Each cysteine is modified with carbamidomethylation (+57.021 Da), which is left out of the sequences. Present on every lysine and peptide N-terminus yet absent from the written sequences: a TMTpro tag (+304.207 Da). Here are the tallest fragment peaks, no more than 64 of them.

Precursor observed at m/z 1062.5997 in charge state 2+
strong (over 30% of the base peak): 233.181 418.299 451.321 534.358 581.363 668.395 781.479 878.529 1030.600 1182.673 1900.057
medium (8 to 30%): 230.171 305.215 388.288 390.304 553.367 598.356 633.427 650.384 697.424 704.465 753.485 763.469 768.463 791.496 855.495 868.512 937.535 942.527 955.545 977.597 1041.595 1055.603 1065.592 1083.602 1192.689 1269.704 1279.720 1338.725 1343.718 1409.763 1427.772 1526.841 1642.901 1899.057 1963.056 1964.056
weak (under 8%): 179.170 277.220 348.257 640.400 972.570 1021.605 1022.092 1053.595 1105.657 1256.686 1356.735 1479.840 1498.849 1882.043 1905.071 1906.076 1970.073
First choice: LYSISSQVSSAVM(+15.99)K (0.99)
Calculated monoisotopic mass: 2123.1793 Da; Mass error: +2.6 ppm; Explained intensity: 83%; Backbone bonds with an ion: 13 of 13; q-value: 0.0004; Protein: Pro-interleukin-16 (IL16, Q14005); Species: Homo sapiens; Order taken from the database: none
Fragment annotation:
prec-CH4SO++	1030.60
b1+	418.30
y2-CH4SO+	534.36
b3+	668.40
y1+	451.32
b2+	581.36
b4+	781.48
y6-CH4SO+	878.53
b8+	1182.67
tag ion	305.22
b7+	1083.60
y2+	598.36
a1+	390.30
b5+	868.51
y6+	942.53
y10-CH4SO+	1279.72
y3-CH4SO+	633.43
y5-CH4SO+	791.50
b4-H2O+	763.47
y3+	697.42
a4+	753.49
b12+	1526.84
y7-CH4SO+	977.60
b7-H2O+	1065.59
y10+	1343.72
y4-CH4SO+	704.47
b9+	1269.70
y5+	855.50
b6+	955.55
b3-H2O+	650.38
b11-H2O+	1409.76
y4+	768.46
b11+	1427.77
y7+	1041.60
b6-H2O+	937.54
a2+	553.37
y9-CH4SO+	1192.69
a7+	1055.60
y13-CH4SO+	1642.90
b10-H2O+	1338.73
y12-CH4SO+	1479.84
b10+	1356.74
y9+	1256.69
a3+	640.40
a12+	1498.85
y8-CH4SO+	1105.66
prec-H2O++	1053.60

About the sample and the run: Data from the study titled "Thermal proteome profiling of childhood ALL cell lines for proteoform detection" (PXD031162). Sample origin: Homo sapiens. The proteins were cleaved with trypsin. Mass spectrometer Q Exactive HF, fragmentation HCD.